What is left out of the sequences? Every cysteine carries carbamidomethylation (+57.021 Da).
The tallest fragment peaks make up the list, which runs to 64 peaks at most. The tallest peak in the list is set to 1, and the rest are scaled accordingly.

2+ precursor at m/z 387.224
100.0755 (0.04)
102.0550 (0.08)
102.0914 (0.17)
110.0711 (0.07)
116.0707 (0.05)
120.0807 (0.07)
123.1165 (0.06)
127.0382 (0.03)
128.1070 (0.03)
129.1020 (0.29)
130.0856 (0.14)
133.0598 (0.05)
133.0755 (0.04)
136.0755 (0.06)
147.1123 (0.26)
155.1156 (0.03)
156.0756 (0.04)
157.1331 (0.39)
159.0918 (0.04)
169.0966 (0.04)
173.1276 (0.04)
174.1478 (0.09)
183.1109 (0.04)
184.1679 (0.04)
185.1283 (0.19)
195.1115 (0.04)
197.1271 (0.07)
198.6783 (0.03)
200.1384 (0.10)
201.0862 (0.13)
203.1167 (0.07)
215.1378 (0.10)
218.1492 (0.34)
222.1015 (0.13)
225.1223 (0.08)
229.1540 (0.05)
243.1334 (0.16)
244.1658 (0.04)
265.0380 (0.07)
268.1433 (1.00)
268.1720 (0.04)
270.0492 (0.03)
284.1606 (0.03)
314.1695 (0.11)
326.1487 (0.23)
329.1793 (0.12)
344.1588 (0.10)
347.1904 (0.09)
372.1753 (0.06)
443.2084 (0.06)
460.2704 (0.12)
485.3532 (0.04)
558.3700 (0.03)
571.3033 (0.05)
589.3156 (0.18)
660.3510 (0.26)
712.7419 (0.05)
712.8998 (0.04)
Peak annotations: y1 147.1123 | y2 218.1492 | y3 347.1904 | y4 460.2704 | y5 589.3156 | y6 660.3510 | b2 185.1283 | b3 314.1695 | y1-H2O 129.1020 | y1-NH3 130.0856 | y2-H2O 200.1384 | y3-H2O 329.1793 | y5-H2O 571.3033 | a2 157.1331 | internal ELE 372.1753 | internal AELE 443.2084 | immonium E 102.0550
Leading candidate: LAELEAK
Confidence: very strong, 99%
Alternative assignments: none found
Modifications: none
Monoisotopic mass: 772.4331 Da
Backbone bonds with an ion: 6 of 6
Protein match: Septin (DASC09_056940, A0AAV5QUT5)

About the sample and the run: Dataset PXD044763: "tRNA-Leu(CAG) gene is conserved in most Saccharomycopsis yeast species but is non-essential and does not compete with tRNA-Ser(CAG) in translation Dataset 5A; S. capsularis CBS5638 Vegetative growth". Organism of origin: Saccharomycopsis capsularis. Conditions of this sample: strain: CBS5638; material: cells; time: 3 days (vegetative growth); medium: YPD agar. Enzyme: trypsin. MS/MS on Q Exactive, fragmentation by HCD.